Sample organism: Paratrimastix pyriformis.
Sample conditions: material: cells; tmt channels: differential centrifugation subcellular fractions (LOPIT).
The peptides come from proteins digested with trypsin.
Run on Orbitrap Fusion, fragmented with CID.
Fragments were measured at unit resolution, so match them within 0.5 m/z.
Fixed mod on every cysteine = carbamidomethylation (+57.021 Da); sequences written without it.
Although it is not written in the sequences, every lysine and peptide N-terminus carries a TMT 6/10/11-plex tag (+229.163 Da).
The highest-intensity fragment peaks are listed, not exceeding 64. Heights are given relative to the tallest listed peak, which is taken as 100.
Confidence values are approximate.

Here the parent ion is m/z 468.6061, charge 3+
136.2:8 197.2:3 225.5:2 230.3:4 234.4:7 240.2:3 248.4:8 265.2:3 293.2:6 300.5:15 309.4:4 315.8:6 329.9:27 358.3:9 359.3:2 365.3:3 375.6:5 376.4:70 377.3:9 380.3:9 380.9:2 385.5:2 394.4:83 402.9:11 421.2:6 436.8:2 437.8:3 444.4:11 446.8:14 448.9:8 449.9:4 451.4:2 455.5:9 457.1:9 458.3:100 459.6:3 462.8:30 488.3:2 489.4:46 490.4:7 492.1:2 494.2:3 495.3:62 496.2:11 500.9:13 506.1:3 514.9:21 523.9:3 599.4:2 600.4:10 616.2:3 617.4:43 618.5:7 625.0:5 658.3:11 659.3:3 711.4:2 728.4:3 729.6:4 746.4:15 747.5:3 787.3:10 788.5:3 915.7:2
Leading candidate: QHYEQIK (very strong)
Theoretical neutral mass: 1402.7974 Da | Error: -0.7 ppm | Matched intensity: 76% | Species: Paratrimastix pyriformis | Neutral mass: 1402.796 Da
What each peak is: [(376.4, "y(1)"), (489.4, "y(2)"), (617.4, "y(3)"), (746.4, "y(4)"), (455.5, "y(5)^2"), (523.9, "y(6)^2"), (358.3, "b(1)"), (495.3, "b(2)"), (658.3, "b(3)"), (329.9, "b(3)^2"), (787.3, "b(4)"), (394.4, "b(4)^2"), (458.3, "b(5)^2"), (599.4, "y(3)-H2O"), (600.4, "y(3)-NH3"), (728.4, "y(4)-H2O"), (514.9, "b(6)^2 or y(6)-H2O^2"), (462.8, "precursor-H2O^3"), (136.2, "imm. Y"), (359.3, "b(1) M+1"), (377.3, "y(1) M+1"), (490.4, "y(2) M+1"), (496.2, "b(2) M+1"), (618.5, "y(3) M+1"), (659.3, "b(3) M+1"), (747.5, "y(4) M+1"), (788.5, "b(4) M+1")]